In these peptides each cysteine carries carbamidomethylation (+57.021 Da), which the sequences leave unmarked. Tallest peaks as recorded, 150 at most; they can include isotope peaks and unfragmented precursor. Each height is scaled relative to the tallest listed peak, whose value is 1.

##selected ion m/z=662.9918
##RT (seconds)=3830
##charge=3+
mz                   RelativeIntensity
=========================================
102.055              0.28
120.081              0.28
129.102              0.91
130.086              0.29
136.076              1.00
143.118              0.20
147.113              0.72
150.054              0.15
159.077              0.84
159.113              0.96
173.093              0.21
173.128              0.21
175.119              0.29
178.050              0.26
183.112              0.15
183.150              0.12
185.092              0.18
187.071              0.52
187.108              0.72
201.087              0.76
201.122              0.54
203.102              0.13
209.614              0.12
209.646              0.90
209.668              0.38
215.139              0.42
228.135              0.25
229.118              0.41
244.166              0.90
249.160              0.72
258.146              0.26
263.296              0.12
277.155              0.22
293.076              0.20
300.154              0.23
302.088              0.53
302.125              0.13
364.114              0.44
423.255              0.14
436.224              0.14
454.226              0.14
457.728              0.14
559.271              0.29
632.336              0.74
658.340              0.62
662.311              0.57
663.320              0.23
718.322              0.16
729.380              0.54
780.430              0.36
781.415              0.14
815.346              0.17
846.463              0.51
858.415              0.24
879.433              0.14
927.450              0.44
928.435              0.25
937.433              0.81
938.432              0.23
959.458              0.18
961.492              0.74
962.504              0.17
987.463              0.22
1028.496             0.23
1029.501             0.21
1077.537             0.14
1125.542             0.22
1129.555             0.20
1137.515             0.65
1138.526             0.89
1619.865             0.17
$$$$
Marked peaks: imm. E at 102.055, y1-H2O at 129.102, y1-NH3 at 130.086, imm. Y at 136.076, y1 at 147.113, y3 at 423.255, b5 at 559.271, b6 at 658.340, b13++ at 718.322, b7 at 729.380, b8 at 858.415, y7 at 927.450, b9 at 959.458, y8 at 1028.496, y8 isotope at 1029.501, y9 at 1129.555
Top hit: KTEAEVAETTM(+15.99)EVEYLK
Confidence in the match: 0.99
Chemical formula: C85H139N19O33S
Monoisotopic mass: 1985.9503 Da
Error: +1.6 ppm
Backbone bonds with an ion: 9 of 16
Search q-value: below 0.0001
Observed mass: 1985.954 Da
Residues the ladder does not order: K1-E5, M11-V13, Y15-L16

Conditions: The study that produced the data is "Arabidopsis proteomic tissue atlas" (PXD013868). Organism: Arabidopsis thaliana. The sample: strain: Columbia-0; genotype: wild type. The peptides result from digestion with trypsin. Spectra from Q Exactive HF, fragmentation method HCD.